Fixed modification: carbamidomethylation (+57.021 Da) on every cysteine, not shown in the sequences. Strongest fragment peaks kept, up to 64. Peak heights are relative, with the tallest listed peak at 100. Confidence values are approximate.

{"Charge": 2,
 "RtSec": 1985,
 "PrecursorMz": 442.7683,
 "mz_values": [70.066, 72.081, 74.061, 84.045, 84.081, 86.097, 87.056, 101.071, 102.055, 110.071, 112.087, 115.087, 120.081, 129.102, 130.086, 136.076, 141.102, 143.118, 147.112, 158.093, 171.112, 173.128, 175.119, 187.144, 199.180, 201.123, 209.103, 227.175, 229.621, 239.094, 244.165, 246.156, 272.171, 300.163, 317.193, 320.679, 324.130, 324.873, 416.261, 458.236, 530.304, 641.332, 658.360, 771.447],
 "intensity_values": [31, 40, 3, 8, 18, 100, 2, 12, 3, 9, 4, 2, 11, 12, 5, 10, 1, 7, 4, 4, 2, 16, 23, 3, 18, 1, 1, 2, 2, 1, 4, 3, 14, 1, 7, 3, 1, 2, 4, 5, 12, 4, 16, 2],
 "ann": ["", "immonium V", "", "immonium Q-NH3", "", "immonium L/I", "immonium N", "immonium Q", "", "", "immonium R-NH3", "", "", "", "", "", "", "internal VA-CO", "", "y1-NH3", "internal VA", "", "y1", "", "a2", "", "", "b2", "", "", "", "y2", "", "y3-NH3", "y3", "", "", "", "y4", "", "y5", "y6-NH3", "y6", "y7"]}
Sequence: LLQNVAAR
Assignment confidence: confident, 99%
Precursor mass error: -2.1 ppm
Matched intensity: 63%
Bond coverage: 7 of 7
Observed mass: 883.522 Da

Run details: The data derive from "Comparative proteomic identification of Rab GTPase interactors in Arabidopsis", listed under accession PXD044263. The sample under study is from Arabidopsis thaliana. Conditions of this sample: strain: Col-0; material: roots; treatment: naphthyl acetic acid; dose: 5 µM; time: 3 days after treatment (17 days growth); medium: 0.3x Murashige and Skoog, 1% sucrose, liquid; extract: anti-GFP co-immunoprecipitation of crosslinked microsomes. Peptides were generated by digestion with trypsin. MS instrument: Q Exactive.